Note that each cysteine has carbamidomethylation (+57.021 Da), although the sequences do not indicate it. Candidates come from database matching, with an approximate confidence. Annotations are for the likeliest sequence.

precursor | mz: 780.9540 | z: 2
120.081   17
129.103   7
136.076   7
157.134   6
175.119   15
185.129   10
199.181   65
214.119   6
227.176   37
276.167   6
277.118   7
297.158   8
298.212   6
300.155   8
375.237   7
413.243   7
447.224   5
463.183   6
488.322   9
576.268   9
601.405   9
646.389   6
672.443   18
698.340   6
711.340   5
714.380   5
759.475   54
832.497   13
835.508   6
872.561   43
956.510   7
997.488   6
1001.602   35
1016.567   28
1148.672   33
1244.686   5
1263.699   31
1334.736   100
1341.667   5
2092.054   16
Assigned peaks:
y1: 175.119
y2: 276.167
y3: 375.237
y4: 488.322
y5: 601.405
y6: 672.443
y7: 759.475
y8: 872.561
y9: 1001.602
y10: 1148.672
y11: 1263.699
y12: 1334.736
b2: 227.176
b3: 298.212
b4: 413.243
a2: 199.181
internal-IA-28: 157.134
internal-IA: 185.129
internal-FE: 277.118
internal-IAD: 300.155
internal-IADF: 447.224
internal-ADFE: 463.183
imm. F: 120.081
First choice: IIADFELSALLVTR
Confidence: 99%
Mods: none
Calculated mass: 1559.8923 Da
Precursor error: +0.7 ppm
Explained intensity: 79%
Backbone bonds with an ion: 12 of 13
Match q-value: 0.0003
Order taken from the database: none

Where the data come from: Sample: Enterobacter cloacae. Proteolysis was carried out with trypsin. Which instrument? Q Exactive Plus. These are deconvoluted peaks, so an ion of higher charge, the precursor included, can appear at its 1+ m/z.